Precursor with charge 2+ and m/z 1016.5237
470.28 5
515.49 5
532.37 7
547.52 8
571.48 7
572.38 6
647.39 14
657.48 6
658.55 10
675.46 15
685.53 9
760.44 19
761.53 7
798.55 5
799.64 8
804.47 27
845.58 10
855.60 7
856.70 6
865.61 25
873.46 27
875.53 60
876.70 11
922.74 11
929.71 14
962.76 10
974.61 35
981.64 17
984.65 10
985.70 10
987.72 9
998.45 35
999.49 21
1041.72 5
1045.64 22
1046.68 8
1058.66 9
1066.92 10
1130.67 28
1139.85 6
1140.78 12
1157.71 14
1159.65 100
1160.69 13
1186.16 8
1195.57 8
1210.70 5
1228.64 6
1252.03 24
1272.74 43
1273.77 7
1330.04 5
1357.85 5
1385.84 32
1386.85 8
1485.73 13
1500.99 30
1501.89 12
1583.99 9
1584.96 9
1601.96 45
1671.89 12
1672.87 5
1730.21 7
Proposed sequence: (+57.02)-MNKTDLINAVAEQADLTK - high
PTMs: carbamidomethylation on the N-terminus; Molecular formula: C85H146N24O31S; Theoretical neutral mass: 2031.0307 Da; Precursor error: +1.1 ppm; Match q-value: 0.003; From protein: DNA-binding protein HU (hup, Q99U17); Precursor neutral mass: 2031.033 Da
Fragment ions:
- 547.52: y5
- 675.46: y6
- 804.47: y7
- 875.53: y8
- 974.61: y9
- 1045.64: y10
- 1159.65: y11
- 1272.74: y12
- 1385.84: y13
- 1500.99: y14
- 1601.96: y15
- 1730.21: y16
- 865.61: y16^2
- 922.74: y17^2
- 532.37: b4
- 647.39: b5
- 760.44: b6
- 873.46: b7
- 987.72: b8
- 1058.66: b9
- 1157.71: b10
- 1228.64: b11
- 1357.85: b12
- 1485.73: b13
- 1671.89: b15
- 657.48: y6-18
- 571.48: y11-18^2
- 1583.99: y15-18
- 855.60: b7-18
- 1041.72: b9-17
- 1210.70: b11-18
- 845.58: a7
- 761.53: b6 isotope
- 876.70: y8 isotope
- 1046.68: y10 isotope
- 1160.69: y11 isotope
- 1273.77: y12 isotope
- 1386.85: y13 isotope
- 1501.89: y14 isotope
- 1584.96: y15-18 isotope
- 1672.87: b15 isotope

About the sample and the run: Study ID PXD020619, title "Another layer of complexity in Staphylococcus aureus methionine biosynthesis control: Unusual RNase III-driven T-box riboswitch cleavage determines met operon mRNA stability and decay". The biological material was derived from Staphylococcus aureus subsp. aureus str. Newman. Recorded for this sample: strain: Newman; material: cells; medium: chemically defined medium without methionine; treatment: methionine addition after methionine deprivation; dose: 10 mM methionine. Protease for the digest: trypsin. Low-resolution MS/MS; allow 0.5 m/z on fragment masses.